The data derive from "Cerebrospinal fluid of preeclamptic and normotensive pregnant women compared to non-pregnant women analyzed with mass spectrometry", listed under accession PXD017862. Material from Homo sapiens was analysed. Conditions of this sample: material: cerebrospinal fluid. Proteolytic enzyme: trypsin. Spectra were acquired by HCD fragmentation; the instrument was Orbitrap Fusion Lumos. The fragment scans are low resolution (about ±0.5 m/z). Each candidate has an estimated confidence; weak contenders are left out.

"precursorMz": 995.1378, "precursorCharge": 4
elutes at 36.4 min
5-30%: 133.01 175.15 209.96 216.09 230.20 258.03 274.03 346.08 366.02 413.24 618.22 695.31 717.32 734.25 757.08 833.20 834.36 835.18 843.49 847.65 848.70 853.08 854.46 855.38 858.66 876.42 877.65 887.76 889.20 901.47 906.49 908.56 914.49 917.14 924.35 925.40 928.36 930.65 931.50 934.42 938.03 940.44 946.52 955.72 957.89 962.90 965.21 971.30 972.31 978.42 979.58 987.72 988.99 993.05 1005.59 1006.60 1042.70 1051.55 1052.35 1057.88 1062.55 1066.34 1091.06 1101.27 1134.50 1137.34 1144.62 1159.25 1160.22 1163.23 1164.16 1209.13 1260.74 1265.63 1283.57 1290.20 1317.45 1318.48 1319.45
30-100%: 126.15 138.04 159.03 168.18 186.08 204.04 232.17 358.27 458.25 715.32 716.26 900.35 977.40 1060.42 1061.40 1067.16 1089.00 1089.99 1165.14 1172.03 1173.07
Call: C[Carbamidomethyl]PC[Carbamidomethyl]QN[Deamidated]GGVC[Carbamidomethyl]HHVTGEC[Carbamidomethyl]SC[Carbamidomethyl]PSGWMGTVC[Carbamidomethyl]GQPC[Carbamidomethyl]PEGR with an M+1 precursor
Probability correct: 0.85
Molecular formula: C156H238N52O55S8
Calculated mass: 3975.5191 Da
Bond coverage: 13 of 34
Protein match: Multiple epidermal growth factor-like domains protein 10 (MEGF10, Q96KG7)
Protein positions: 238-272
Species: Homo sapiens
Measured neutral mass: 3976.522 Da (M+1 peak)
Order taken from the database: C1-P2, C3-S17, P19-G21, W22-M23, G24-V26, P32-E33
Fragment ions: 133.01 = a1, 159.03 = Imm-W, 175.15 = y1, 232.17 = y2, 258.03 = b2, 358.27 = y6++, 458.25 = y4, 618.22 = y5, 715.32 = y6, 716.26 = y6 iso1, 843.49 = y7, 900.35 = y8, 901.47 = y8 iso1, 971.30 = b17++, 1051.55 = b18++, 1060.42 = y9, 1061.40 = y9 iso1, 1172.03 = b21++, 1317.45 = y12, 1318.48 = y12 iso1